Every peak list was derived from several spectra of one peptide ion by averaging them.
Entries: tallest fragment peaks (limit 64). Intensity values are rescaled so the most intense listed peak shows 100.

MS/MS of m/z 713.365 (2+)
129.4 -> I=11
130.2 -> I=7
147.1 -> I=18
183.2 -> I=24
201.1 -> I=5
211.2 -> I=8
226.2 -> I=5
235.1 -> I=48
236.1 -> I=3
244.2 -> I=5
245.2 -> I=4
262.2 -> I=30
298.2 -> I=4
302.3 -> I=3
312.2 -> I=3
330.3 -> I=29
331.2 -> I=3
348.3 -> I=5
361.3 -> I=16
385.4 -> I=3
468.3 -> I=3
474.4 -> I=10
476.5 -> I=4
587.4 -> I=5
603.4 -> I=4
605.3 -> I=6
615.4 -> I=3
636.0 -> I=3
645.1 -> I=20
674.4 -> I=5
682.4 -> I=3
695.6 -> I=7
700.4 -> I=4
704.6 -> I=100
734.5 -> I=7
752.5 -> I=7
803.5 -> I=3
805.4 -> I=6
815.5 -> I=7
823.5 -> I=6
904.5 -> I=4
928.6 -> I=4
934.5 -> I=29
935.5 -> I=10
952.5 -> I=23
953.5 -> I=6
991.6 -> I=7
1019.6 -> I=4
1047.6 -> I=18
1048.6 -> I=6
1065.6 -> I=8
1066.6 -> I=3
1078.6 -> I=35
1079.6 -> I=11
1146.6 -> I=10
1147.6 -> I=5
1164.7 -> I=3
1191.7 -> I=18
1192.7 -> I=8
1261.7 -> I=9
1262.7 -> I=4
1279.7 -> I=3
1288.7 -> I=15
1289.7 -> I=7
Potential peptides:
- HPISSTEAEIVDK (high, 99%)
Theoretical neutral mass: 1424.7147 Da
Share of listed intensity explained: 82%
Bond coverage: 12 of 12
Residues whose order the peaks leave open: none
Ion assignments: y1-NH3 = 130.2; y1 = 147.1; b2 = 235.1; y2-H2O = 244.2; y2 = 262.2; b3-H2O = 330.3; b3 = 348.3; y3 = 361.3; y4 = 474.4; y5 = 603.4; b6-H2O = 605.3; y12++ = 645.1; y6 = 674.4; p-H2O++ = 704.6; b7-H2O = 734.5; b7 = 752.5; y7 = 803.5; b8-H2O = 805.4; b8 = 823.5; y8 = 904.5; b9-H2O = 934.5; b9-H2O isotope = 935.5; b9 = 952.5; b9 isotope = 953.5; y9 = 991.6; b10-H2O = 1047.6; b10-H2O isotope = 1048.6; b10 = 1065.6; b10 isotope = 1066.6; y10 = 1078.6; y10 isotope = 1079.6; b11-H2O = 1146.6; b11-H2O isotope = 1147.6; b11 = 1164.7; y11 = 1191.7; y11 isotope = 1192.7; b12-H2O = 1261.7; b12-H2O isotope = 1262.7; b12 = 1279.7; y12 = 1288.7; y12 isotope = 1289.7

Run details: Sample organism: Zea mays. Fragmentation: HCD. Fragment m/z values are accurate only to about 0.5.